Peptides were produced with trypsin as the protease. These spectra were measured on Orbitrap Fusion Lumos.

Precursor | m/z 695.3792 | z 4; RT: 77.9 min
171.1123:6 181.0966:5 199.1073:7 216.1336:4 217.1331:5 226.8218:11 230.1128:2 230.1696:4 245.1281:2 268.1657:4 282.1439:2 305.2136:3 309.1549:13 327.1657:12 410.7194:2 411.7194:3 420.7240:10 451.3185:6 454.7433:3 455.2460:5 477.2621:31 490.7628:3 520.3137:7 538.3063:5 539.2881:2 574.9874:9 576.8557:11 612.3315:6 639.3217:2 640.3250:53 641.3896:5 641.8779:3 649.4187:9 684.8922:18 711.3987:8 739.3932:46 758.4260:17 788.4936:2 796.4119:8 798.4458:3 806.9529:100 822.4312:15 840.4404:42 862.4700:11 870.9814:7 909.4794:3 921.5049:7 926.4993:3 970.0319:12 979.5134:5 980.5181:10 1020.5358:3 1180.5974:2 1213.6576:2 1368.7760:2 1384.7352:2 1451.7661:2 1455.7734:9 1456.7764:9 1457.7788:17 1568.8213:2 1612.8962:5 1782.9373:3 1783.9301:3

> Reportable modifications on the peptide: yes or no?
Yes. To be listed: a TMTpro tag on the N-terminus and a TMTpro tag on K19.

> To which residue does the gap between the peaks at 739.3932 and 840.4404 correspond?
Between the peaks lies a gap of 101.0472, matching threonine (T), for which the residue mass is 101.0477.

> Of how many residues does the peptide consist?
Residue count: 19.

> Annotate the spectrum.
451.3185 y1+ | 649.4187 y3+ | 520.3137 y6++ | 576.8557 y7++ | 1368.7760 y9+ | 684.8922 y9++ | 758.4260 y10++ | 1612.8962 y11+ | 806.9529 y11++ | 538.3063 y11+++ | 870.9814 y12++ | 921.5049 y13++ | 970.0319 y14++ | 477.2621 b2+ | 640.3250 b3+ | 739.3932 b4+ | 840.4404 b5+ | 788.4936 y4-NH3+ | 798.4458 y11-NH3++ | 862.4700 y12-NH3++ | 822.4312 b5-H2O+ | 1020.5358 b7-H2O+ | 612.3315 a3+ | 711.3987 a4+ | 171.1123 internal-TP-CO | 181.0966 internal-TP-H2O | 199.1073 internal-TP | 217.1331 internal-PF-CO | 230.1128 internal-TQ | 245.1281 internal-PF | 309.1549 internal-PTQ-H2O | 327.1657 internal-PTQ | 305.2136 whole tag

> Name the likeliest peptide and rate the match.
[TMTpro]-GDYVTPTQPFSELSFRPTK[TMTpro] (confidence 0.99)

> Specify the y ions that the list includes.
y1, y3, y6, y7, y9, y10, y11, y12, y13 and y14.

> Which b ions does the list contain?
b2, b3, b4 and b5.